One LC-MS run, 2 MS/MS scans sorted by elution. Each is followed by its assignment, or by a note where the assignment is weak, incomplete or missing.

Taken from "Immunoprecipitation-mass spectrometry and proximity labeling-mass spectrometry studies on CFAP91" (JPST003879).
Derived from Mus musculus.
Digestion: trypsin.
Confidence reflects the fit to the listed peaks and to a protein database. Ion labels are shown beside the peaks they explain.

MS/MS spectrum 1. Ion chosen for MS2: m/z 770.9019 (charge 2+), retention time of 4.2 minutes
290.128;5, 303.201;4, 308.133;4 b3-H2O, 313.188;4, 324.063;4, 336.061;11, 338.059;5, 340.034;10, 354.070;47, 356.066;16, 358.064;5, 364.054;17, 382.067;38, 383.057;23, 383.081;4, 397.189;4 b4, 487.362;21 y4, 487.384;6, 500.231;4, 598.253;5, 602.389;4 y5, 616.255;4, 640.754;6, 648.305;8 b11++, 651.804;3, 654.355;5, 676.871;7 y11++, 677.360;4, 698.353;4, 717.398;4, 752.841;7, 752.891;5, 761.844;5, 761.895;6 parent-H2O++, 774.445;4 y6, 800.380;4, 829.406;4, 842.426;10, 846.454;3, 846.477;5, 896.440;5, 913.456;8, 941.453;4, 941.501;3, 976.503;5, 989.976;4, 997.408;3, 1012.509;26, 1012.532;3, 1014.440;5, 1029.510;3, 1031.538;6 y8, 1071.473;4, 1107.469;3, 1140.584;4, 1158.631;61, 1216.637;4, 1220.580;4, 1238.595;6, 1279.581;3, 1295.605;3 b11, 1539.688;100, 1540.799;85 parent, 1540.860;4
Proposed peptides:
1. TSHALQED(+57.02)DKLVK	0.30
2. TSH(+57.02)ALQEDDKLVK	0.05

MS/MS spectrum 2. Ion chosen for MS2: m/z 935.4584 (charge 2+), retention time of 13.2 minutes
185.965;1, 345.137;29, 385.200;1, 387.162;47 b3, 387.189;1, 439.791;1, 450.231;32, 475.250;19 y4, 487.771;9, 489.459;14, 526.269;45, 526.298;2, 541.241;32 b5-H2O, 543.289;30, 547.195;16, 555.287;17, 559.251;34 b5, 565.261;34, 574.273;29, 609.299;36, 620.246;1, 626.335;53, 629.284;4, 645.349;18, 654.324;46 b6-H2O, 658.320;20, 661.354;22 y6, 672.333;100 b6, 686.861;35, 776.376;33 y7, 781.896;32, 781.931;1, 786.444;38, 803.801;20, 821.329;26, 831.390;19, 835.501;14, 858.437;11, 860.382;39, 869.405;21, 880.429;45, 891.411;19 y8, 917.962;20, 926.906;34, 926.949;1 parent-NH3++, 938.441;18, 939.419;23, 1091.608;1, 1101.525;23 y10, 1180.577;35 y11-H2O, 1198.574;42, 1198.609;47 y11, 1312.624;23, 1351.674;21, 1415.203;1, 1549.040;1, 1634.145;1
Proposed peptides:
1. AWEATLPPLN(+0.98)DSVQAEK	0.98
PTMs: deamidation on N10 | Molecular formula: C83H128N20O29 | Bond coverage: 8 of 16 | Stretches of unproven order: A1-E3, A4-T5, P8-L9, S12-V13, Q14-K17